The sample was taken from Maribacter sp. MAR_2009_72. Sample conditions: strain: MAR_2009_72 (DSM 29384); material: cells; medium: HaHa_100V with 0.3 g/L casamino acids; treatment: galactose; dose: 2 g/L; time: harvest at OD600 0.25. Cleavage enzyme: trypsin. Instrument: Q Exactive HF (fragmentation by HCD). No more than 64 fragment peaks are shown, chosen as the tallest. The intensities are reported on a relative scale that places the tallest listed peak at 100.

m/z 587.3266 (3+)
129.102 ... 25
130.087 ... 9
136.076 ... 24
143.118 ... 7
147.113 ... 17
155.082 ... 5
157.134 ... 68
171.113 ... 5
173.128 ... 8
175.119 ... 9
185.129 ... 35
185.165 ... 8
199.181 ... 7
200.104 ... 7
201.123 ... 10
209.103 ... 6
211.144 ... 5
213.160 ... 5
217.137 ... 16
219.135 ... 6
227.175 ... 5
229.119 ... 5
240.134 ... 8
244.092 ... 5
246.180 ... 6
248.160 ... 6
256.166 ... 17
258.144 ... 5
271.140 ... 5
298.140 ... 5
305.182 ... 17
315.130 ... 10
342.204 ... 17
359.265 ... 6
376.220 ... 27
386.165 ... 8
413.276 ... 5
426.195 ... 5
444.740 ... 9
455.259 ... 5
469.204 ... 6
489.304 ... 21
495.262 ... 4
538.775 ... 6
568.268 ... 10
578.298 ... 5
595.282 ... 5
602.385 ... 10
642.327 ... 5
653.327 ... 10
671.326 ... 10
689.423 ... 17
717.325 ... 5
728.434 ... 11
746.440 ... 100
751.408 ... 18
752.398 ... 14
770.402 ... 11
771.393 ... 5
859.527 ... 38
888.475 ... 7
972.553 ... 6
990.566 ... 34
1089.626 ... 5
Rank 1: AIAAGADTVMLGSLLAGTK
Confidence: very strong, 99%
Modifications: none | Formula: C76H134N20O25S | Share of listed intensity explained: 71% | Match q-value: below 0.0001
Labelled peaks:
129.102 ... 25 y1-H2O
130.087 ... 9 y1-NH3
136.076 ... 24 unassigned
143.118 ... 7 int LG-CO
147.113 ... 17 y1
155.082 ... 5 unassigned
157.134 ... 68 a2
171.113 ... 5 int LG
173.128 ... 8 int TV-CO
175.119 ... 9 unassigned
185.129 ... 35 b2
185.165 ... 8 unassigned
199.181 ... 7 int LL-CO
200.104 ... 7 int AAG
201.123 ... 10 int TV
209.103 ... 6 unassigned
211.144 ... 5 unassigned
213.160 ... 5 unassigned
217.137 ... 16 unassigned
219.135 ... 6 unassigned
227.175 ... 5 int LL
229.119 ... 5 unassigned
240.134 ... 8 int LGS-H2O
244.092 ... 5 int GAD
246.180 ... 6 unassigned
248.160 ... 6 y2
256.166 ... 17 b3
258.144 ... 5 int LGS
271.140 ... 5 int AAGA
298.140 ... 5 unassigned
305.182 ... 17 y3
315.130 ... 10 int AGAD
342.204 ... 17 unassigned
359.265 ... 6 unassigned
376.220 ... 27 y4
386.165 ... 8 unassigned
413.276 ... 5 unassigned
426.195 ... 5 unassigned
444.740 ... 9 unassigned
455.259 ... 5 b6
469.204 ... 6 unassigned
489.304 ... 21 y5
495.262 ... 4 unassigned
538.775 ... 6 unassigned
568.268 ... 10 unassigned
578.298 ... 5 unassigned
595.282 ... 5 unassigned
602.385 ... 10 y6
642.327 ... 5 unassigned
653.327 ... 10 b8-H2O
671.326 ... 10 unassigned
689.423 ... 17 y7
717.325 ... 5 unassigned
728.434 ... 11 y8-H2O
746.440 ... 100 y8
751.408 ... 18 unassigned
752.398 ... 14 b9-H2O
770.402 ... 11 b9
771.393 ... 5 unassigned
859.527 ... 38 y9
888.475 ... 7 unassigned
972.553 ... 6 y10-H2O
990.566 ... 34 y10
1089.626 ... 5 y11